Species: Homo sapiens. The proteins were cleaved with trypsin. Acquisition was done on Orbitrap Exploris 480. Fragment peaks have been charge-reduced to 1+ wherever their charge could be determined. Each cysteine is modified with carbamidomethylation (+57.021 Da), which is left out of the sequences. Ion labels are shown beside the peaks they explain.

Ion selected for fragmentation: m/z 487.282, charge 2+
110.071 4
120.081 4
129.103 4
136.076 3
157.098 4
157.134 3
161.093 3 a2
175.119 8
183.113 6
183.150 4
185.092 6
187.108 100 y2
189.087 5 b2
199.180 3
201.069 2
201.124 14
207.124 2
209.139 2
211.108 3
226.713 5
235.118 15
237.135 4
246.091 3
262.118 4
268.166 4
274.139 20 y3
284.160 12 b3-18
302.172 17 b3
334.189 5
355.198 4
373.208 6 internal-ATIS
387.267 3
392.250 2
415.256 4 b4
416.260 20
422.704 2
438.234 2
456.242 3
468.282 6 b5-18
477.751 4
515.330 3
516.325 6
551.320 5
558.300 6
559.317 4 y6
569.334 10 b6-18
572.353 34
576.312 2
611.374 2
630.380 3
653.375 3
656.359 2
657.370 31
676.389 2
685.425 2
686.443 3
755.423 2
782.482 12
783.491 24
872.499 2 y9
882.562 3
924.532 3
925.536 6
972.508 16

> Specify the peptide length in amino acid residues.
The peptide is 10 residues long.

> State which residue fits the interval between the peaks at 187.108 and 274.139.
Here the gap is 87.031, a match for serine (S) with its residue mass of 87.032.

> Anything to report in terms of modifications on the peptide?
Modifications to report: none.

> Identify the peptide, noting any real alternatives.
{"TSIIATISPA": "very strong, 99%"}

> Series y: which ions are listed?
y2, y3, y6 and y9.